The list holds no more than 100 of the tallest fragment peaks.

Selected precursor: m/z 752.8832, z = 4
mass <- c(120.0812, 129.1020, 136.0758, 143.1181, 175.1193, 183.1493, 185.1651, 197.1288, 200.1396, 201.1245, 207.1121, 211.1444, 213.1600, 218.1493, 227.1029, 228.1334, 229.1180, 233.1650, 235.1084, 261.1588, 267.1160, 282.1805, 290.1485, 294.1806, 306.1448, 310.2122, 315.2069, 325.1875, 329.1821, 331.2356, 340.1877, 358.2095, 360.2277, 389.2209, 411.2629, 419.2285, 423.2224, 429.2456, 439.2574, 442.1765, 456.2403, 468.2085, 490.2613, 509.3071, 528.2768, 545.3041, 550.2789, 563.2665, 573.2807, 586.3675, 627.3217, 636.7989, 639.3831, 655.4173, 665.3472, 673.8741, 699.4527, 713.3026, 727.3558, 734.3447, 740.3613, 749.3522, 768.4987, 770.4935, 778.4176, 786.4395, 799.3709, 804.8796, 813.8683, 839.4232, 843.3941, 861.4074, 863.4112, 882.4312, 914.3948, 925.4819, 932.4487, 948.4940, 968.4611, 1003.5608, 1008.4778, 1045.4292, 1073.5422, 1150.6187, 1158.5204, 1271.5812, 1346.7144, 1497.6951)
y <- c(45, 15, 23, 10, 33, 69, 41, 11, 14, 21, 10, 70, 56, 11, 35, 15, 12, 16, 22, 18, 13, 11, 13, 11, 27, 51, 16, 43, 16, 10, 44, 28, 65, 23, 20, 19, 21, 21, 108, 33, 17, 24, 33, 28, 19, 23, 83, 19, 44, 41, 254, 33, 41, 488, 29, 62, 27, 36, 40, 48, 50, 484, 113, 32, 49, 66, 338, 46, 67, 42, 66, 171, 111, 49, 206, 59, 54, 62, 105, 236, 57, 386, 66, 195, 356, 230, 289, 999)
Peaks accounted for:
imm Y	136.0758
y1	175.1193
internal PI-CO	183.1493
internal LV-CO	185.1651
internal VP	197.1288
internal SI	201.1245
a2	207.1121
internal PI	211.1444
internal LV	213.1600
internal EP	227.1029
internal VE	229.1180
b2	235.1084
y2	290.1485
b3	306.1448
internal LVP	310.2122
internal PEI	340.1877
b4	419.2285
internal PIVE	439.2574
b5	490.2613
y5	627.3217
internal PIVEPE	665.3472
y13-H2O²⁺	740.3613
y13²⁺	749.3522
y7	799.3709
y14-H2O²⁺	804.8796
y14²⁺	813.8683
b9-H2O	843.3941
b9	861.4074
y15²⁺	863.4112
y8	914.3948
y26³⁺	925.4819
y17²⁺	968.4611
y9	1045.4292
b11	1073.5422
y10	1158.5204
y11	1271.5812
y13	1497.6951
Proposed peptides:
#1 YAAIAQN(deam)AGLVPIVEPEILMDGDHSIDR (confidence 75%)
#2 YAAIAQNAGLVPIVEPEILMDGDHSIDR with an M+1 precursor (confidence 10%)
#3 YAAIAQ(deam)NAGLVPIVEPEILMDGDHSIDR (confidence 10%)
Source protein: Fructose-bisphosphate aldolase (PPAR00522_LOCUS4779, A0A7S0USX9)
Position in protein: 33-60

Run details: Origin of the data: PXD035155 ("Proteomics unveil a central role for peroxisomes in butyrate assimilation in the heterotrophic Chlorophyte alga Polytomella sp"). Material from Polytomella sp. SAG 198.80 was analysed. Recorded for this sample: strain: SAG 198.80; material: cells; medium: HBP medium with butyrate (1 gC/L); time: exponential growth phase. enzyme=trypsin. Run on Q Exactive HF.